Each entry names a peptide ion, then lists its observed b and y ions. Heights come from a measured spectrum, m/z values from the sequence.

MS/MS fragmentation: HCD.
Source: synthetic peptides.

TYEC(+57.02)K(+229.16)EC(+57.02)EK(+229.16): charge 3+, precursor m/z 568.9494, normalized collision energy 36
265.118  53 <b2>
376.276  100 <y1>
394.161  10 <b3>
505.318  56 <y2>
576.328  32 <y5++>
656.344  35 <y6++>
665.349  37 <y3>
720.865  39 <y7++>
794.392  28 <y4>

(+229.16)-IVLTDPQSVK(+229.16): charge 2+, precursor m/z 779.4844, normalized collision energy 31
343.254  24 <b1>
376.276  18 <y1>
442.323  20 <b2>
475.344  5 <y2>
555.407  14 <b3>
562.376  7 <y3>
656.454  8 <b4>
690.435  1 <y4>
771.481  90 <b5>
787.488  100 <y5>
902.514  8 <y6>
996.593  2 <b7>
1003.562  12 <y7>
1083.625  2 <b8>
1116.646  11 <y8>
1182.693  3 <b9>
1215.715  13 <y9>

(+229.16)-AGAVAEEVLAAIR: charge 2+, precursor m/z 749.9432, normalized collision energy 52
175.119  100 <y1>
288.203  10 <y2>
301.207  36 <b1>
358.229  51 <b2>
359.240  13 <y3>
429.266  81 <b3>
430.277  19 <y4>
528.334  82 <b4>
543.361  6 <y5>
599.371  65 <b5>
642.430  10 <y6>
728.414  76 <b6>
771.472  5 <y7>
857.457  79 <b7>
900.515  1 <y8>
956.525  12 <b8>
971.552  3 <y9>
1069.609  2 <b9>
1070.620  2 <y10>
1141.658  1 <y11>
1198.679  2 <y12>

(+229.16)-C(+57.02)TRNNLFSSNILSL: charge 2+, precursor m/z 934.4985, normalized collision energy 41
132.102  8 <y1>
219.134  21 <y2>
390.201  9 <b1>
491.249  5 <b2>
568.298  19 <b7++>
611.814  25 <b8++>
647.350  7 <b3>
655.330  33 <b9++>
712.351  100 <b10++>
768.893  7 <b11++>
875.435  5 <b5>
1107.604  7 <y10>
1135.588  3 <b7>
1222.620  5 <b8>
1423.695  9 <b10>

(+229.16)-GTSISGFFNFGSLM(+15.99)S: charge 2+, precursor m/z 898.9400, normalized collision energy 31
253.085  100 <y2>
366.169  35 <y3>
388.239  6 <b2>
453.201  5 <y4>
475.271  16 <b3>
588.355  46 <b4>
657.291  13 <y6>
675.387  27 <b5>
732.409  34 <b6>
879.477  95 <b7>
1026.546  64 <b8>
1140.589  72 <b9>
1287.657  27 <b10>
1344.679  17 <b11>
1431.711  18 <b12>
1544.795  4 <b13>

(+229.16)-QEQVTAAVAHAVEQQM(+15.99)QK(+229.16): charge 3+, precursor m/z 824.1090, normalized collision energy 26
632.846  75 <b10++>
668.365  100 <b11++>
672.351  25 <y9++>
717.899  75 <b12++>
782.420  50 <b13++>
846.449  25 <b14++>
1036.529  25 <y6>
1127.626  50 <b9>
1135.598  25 <y7>

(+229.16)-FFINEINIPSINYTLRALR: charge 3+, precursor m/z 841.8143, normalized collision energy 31
175.119  75 <y1>
377.239  50 <b1>
524.307  25 <b2>
637.391  25 <b3>
652.378  75 <y11++>
751.434  25 <b4>
822.483  50 <y14++>
880.477  100 <b5>
944.026  25 <y16++>
993.561  25 <b6>
1000.568  25 <y17++>
1074.102  50 <y18++>
1107.604  75 <b7>
1175.162  50 <b18++>
1220.688  50 <b8>
1303.748  50 <y11>